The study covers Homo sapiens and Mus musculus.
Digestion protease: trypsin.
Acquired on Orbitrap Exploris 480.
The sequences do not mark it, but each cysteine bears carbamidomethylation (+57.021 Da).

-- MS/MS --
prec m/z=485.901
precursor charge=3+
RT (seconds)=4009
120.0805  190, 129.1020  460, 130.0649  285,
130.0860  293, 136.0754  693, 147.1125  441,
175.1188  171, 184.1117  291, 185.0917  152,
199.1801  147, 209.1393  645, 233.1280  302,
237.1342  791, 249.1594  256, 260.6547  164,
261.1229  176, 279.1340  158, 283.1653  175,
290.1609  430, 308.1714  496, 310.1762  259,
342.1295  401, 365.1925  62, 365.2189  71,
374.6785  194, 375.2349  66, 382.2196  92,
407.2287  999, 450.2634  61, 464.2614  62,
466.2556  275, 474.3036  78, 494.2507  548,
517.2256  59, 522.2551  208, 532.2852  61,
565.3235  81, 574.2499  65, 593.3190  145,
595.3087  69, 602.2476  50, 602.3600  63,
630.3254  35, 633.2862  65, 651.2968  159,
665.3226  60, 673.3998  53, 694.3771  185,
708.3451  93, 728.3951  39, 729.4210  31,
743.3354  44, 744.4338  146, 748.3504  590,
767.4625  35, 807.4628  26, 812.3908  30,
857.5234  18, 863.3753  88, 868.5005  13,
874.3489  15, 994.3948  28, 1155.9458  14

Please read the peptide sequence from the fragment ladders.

With a charge of 3+, the precursor at m/z 485.901 amounts to 1454.681 Da as a neutral molecule.

y series read C-terminus first; origin at water plus a proton (19.018):
y1 147.1125: +128.0947 = K
y2 310.1762: +163.0637 = Y
y3 407.2287: +97.0525 = P
y4 522.2551: +115.0264 = D
y5 651.2968: +129.0417 = E
y6 748.3504: +97.0536 = P
y7 863.3753: +115.0249 = D
Last y ion to whole peptide (MH+): 592.31 = residues left unassigned

b ions in order from the N-terminus, measured from a proton (1.007):
b2 237.1342: +236.1269 = a gap that may be H + V (this step gives no order)
b3 308.1714: +71.0372 = A
b4 494.2507: +186.0793 = W
b5 593.3190: +99.0683 = V
b6 708.3451: +115.0261 = D

These steps get as far as {236.1269}AWVDPEDPYK, leaving the gaps open.

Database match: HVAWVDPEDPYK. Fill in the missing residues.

- HV: calculated 236.127, observed 236.1269
Whole peptide: calculated 1454.683 Da, measured 1454.681.

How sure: almost certain
Peak labels:
mz,ion
407.2287,y3
237.1342,b2
136.0754,imm. Y
209.1393,a2
748.3504,y6
494.2507,b4
308.1714,b3
129.1020,y1-H2O
147.1125,y1
290.1609,b3-H2O
342.1295,internal DPE
233.1280,internal PY-CO
130.0860,y1-NH3
466.2556,a4
310.1762,y2
522.2551,y4
374.6785,y6^2
261.1229,internal PY
651.2968,y5
593.3190,b5
708.3451,b6
863.3753,y7
565.3235,a5
633.2862,y5-H2O
602.2476,internal PEDPY